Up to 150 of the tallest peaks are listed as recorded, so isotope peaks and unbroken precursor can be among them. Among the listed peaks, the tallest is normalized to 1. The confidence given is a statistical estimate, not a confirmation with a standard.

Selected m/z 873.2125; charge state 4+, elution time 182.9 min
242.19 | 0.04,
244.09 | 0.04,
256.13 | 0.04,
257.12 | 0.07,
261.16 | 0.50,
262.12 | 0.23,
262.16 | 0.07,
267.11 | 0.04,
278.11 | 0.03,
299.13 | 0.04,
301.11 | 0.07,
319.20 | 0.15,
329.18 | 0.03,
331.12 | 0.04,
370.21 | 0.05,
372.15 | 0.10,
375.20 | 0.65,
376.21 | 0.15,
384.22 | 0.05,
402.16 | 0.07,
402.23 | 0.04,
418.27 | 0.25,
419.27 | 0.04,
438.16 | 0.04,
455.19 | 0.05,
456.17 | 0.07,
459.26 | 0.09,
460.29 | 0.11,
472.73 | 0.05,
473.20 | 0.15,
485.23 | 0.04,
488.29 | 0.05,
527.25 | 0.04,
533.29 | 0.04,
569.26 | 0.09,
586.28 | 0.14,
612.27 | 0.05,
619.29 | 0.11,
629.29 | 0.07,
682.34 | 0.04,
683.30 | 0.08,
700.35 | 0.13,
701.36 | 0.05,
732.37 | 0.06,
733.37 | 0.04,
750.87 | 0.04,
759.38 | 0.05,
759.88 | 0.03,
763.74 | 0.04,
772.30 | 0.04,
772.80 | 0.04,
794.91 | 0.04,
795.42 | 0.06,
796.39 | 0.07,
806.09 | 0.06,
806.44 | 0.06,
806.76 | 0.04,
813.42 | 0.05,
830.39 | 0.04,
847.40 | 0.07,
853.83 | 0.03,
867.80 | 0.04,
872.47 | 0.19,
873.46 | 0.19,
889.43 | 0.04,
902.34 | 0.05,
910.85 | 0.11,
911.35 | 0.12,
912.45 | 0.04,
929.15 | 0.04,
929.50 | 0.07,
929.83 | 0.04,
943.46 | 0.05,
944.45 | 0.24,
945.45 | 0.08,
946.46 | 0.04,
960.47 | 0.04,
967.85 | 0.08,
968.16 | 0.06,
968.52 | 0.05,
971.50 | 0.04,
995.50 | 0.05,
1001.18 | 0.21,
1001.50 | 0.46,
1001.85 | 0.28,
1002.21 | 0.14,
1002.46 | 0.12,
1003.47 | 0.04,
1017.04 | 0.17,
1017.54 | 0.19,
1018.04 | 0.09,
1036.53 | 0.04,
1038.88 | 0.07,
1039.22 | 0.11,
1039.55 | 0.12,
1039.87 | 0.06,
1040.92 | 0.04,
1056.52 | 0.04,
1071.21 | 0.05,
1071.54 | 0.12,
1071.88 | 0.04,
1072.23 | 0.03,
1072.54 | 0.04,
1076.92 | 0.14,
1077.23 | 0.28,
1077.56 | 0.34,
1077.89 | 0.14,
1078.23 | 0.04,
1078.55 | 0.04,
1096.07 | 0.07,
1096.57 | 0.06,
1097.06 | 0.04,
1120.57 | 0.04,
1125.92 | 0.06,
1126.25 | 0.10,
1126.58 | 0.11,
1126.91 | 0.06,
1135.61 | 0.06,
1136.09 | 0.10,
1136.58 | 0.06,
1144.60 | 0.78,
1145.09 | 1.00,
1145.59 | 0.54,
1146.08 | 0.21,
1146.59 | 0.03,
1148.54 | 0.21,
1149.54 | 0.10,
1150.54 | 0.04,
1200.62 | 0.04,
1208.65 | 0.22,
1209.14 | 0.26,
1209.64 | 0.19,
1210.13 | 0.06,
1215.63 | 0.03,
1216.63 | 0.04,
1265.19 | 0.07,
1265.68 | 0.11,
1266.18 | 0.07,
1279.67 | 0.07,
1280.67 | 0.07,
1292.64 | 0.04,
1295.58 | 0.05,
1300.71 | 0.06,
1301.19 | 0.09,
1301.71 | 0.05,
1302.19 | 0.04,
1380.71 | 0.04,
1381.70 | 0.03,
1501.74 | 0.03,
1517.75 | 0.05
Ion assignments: 319.20: y3, 418.27: y4, 533.29: y5, 795.42: y7, 1380.71: y12, 759.38: y13++, 794.91: y14++, 968.52: y17++, 1017.04: y18++, 1096.07: y20++, 1144.60: y21++, 1208.65: y22++, 806.09: y22+++, 1265.19: y23++, 1300.71: y24++, 929.15: y26+++, 1001.18: y28+++, 1038.88: y29+++, 1125.92: y31+++, 261.16: b2, 375.20: b3, 488.29: b4, 889.43: b8, 960.47: b9, 1215.63: y11-H2O, 1216.63: y11-NH3, 750.87: y13-NH3++, 1135.61: y21-H2O++, 1136.09: y21-NH3++, 943.46: b9-NH3, 1056.52: b10-NH3, 460.29: a4, 242.19: internal-IK, 256.13: internal-PGT, 257.12: internal-NAA, 262.12: internal-FN, 301.11: internal-DNA, 329.18: internal-NIT, 331.12: internal-TDN, 370.21: internal-NAAI, 372.15: internal-DNAA, 384.22: internal-KPGT, 402.16: internal-TDNA, 262.16: b2 13C, 376.21: b3 13C, 419.27: y4 13C, 759.88: y13++ 13C, 806.44: y22+++ 13C, 944.45: b9-NH3 13C, 945.45: b9-NH3 13C2, 946.46: b9-NH3 13C3, 1017.54: y18++ 13C, 1018.04: y18++ 13C2, 1039.22: y29+++ 13C, 1039.55: y29+++ 13C2, 1096.57: y20++ 13C, 1126.25: y31+++ 13C, 1126.58: y31+++ 13C2, 1126.91: y31+++ 13C3, 1145.09: y21++ 13C, 1145.59: y21++ 13C2, 1146.08: y21++ 13C3, 1209.14: y22++ 13C, 1209.64: y22++ 13C2, 1210.13: y22++ 13C3, 1265.68: y23++ 13C, 1266.18: y23++ 13C2, 1381.70: y12 13C
Rank 1: IFNITDNAAIKPGTPLYAAHFRPGQYVDVTAK at M+1, probability 0.85
Mods: none; Formula: C161H246N42O45; Backbone bonds with an ion: 19 of 31; Precursor neutral mass: 3488.821 Da (M+1 peak)

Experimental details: This one is from Homo sapiens. Experimental condition: material: cell line; strain: OVSAHO. The protease used was trypsin. Spectra were acquired by HCD fragmentation.